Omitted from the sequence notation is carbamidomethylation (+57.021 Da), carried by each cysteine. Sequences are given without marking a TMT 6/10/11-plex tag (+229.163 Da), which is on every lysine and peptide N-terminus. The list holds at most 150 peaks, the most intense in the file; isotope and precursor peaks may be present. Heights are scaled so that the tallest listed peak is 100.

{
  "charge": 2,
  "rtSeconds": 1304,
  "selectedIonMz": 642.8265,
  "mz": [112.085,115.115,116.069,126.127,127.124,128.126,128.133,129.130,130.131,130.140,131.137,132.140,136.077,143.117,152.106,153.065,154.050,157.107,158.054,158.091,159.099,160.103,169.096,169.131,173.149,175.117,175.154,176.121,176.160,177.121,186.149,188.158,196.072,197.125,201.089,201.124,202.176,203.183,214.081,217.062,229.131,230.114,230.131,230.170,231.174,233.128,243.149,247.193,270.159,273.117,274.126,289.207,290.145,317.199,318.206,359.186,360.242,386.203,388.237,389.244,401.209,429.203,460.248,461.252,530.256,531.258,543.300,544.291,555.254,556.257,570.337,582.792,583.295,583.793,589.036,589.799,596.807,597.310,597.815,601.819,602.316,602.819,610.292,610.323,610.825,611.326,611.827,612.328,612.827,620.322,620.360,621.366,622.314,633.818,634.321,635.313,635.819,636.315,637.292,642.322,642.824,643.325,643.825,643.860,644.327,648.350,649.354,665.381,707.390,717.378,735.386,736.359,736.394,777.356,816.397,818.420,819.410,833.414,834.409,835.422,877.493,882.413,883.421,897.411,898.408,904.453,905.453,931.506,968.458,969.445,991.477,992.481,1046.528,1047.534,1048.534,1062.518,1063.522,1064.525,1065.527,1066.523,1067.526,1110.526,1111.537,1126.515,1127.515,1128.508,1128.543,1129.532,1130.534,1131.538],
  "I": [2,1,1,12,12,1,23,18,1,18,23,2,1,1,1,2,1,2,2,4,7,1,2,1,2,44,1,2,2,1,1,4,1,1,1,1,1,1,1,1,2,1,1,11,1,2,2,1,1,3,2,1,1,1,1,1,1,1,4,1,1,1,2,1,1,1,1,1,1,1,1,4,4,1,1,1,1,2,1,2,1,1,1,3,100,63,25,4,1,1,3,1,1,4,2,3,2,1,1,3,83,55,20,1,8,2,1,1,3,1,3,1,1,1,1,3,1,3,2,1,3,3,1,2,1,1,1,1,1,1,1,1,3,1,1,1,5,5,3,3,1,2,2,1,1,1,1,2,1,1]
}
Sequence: SAPYSM(ox)IDR
Probability: 0.99
PTMs: oxidation on M6
Theoretical neutral mass: 1283.6383 Da
Precursor mass error: +0.1 ppm
Explained intensity: 83%
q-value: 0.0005
Order taken from the database: P3-Y4
Marked peaks:
112.085,imm R-17
126.127,reporter ion
127.124,reporter ion
128.126,reporter ion
128.133,reporter ion
129.130,reporter ion
130.131,reporter ion
130.140,reporter ion
131.137,reporter ion
132.140,reporter ion 13C
136.077,imm Y
157.107,y1-18
158.091,y1-17
175.117,y1
176.121,y1 13C
230.170,intact tag
231.174,intact tag 13C
273.117,y2-17
289.207,a1
290.145,y2
317.199,b1
318.206,b1 13C
360.242,a2
386.203,y3-17
388.237,b2
389.244,b2 13C
610.825,precursor-64(2+)
611.326,precursor-64(2+) 13C
611.827,precursor-64(2+) 13C2
612.328,precursor-64(2+) 13C3
620.360,a4
621.366,a4 13C
633.818,precursor-18(2+)
634.321,precursor-18(2+) 13C
637.292,y5
642.824,precursor(2+)
643.325,precursor(2+) 13C
643.825,precursor(2+) 13C2
644.327,precursor(2+) 13C3
648.350,b4
649.354,b4 13C
707.390,a5
717.378,b5-18
735.386,b5
736.359,y6-64
736.394,b5 13C
818.420,b6-64
833.414,y7-64
882.413,b6
883.421,b6 13C
897.411,y7
898.408,y7 13C
931.506,b7-64
968.458,y8
1046.528,b8-64
1047.534,b8-64 13C
1048.534,b8-64 13C2
1110.526,b8
1111.537,b8 13C

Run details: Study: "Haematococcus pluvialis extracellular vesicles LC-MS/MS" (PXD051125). Proteolytic enzyme: trypsin.